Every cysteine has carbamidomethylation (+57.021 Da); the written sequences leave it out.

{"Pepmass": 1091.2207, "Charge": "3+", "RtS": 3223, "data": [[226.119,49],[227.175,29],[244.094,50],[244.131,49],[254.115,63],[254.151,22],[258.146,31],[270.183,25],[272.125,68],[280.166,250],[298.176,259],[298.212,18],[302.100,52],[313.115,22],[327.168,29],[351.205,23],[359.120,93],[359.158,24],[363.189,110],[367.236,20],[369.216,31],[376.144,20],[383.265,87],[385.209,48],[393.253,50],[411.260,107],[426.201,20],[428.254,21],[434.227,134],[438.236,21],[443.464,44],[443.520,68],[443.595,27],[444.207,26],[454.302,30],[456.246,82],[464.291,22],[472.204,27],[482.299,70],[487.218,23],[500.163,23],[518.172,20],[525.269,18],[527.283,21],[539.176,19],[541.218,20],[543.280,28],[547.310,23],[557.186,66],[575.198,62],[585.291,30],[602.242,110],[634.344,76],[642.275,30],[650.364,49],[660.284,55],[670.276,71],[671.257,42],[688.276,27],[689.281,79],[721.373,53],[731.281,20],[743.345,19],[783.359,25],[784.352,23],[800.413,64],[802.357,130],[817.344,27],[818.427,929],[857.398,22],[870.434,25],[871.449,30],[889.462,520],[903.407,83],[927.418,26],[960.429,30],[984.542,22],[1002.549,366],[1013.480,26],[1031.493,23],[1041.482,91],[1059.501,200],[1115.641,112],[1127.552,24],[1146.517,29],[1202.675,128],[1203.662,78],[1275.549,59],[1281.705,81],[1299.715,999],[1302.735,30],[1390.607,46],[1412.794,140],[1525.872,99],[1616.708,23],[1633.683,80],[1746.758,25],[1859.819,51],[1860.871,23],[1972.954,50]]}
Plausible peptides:
  DKDQDSITGVSEN(deam)GEGIILPSIIAPSSLASEK (high)
Mods: deamidation on N13; Molecular formula: C139H231N35O55; Precursor mass error: +1.5 ppm; Bonds covered: 26 of 31; From protein: Transcription initiation factor TFIID subunit 1 (TAF1, P21675); Location: 169-200; Protein's organism: Homo sapiens; Order not fixed by the main ion series: D1-K2, G14-G16, S30-K32
Annotated peaks: b2-18 (226.119) | int(II) (227.175) | int(DQ) (244.094) | b2 (244.131) | int(PSS-18) (254.115) | y2-18 (258.146) | int(PSS) (272.125) | int(LPS-18) (280.166) | int(LPS) (298.176) | int(IIA) (298.212) | int(EN(deam)G) (302.100) | int(DQD) (359.120) | b3 (359.158) | y3 (363.189) | int(IAPS) (369.216) | int(PSSL) (385.209) | int(ILPS) (411.260) | y4 (434.227) | int(QDSI) (444.207) | int(PSSLA) (456.246) | b9-17^2 (472.204) | int(PSIIA) (482.299) | b4 (487.218) | int(PSSLAS) (543.280) | y5 (547.310) | b5 (602.242) | y6 (634.344) | y13^2 (650.364) | b6-18 (671.257) | b6 (689.281) | y7 (721.373) | b7-18 (784.352) | y8-18 (800.413) | b7 (802.357) | b16^2 (817.344) | y8 (818.427) | y9-18 (871.449) | y9 (889.462) | b8 (903.407) | b9 (960.429) | y10-18 (984.542) | y10 (1002.549) | b10-18 (1041.482) | b10 (1059.501) | y11 (1115.641) | b11 (1146.517) | y12 (1202.675) | b12 (1275.549) | y13-18 (1281.705) | y13 (1299.715) | b13 (1390.607) | y14 (1412.794) | y15 (1525.872) | b16 (1633.683) | b17 (1746.758) | b18 (1859.819) | b19 (1972.954)

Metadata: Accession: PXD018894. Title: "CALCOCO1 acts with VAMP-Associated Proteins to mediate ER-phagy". The sample comes from Homo sapiens. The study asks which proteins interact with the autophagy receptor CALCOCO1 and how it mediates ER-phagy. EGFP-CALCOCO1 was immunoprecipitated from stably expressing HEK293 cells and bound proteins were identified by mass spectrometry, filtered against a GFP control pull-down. Sample conditions: strain: Flp-In T-REx HEK293; material: cell lysate; genotype: stable expression of EGFP-CALCOCO1; treatment: bait: EGFP-CALCOCO1; extract: GFP immunoprecipitate. Digestion enzyme: trypsin. The instrument in this experiment was Q Exactive; ions were fragmented by HCD.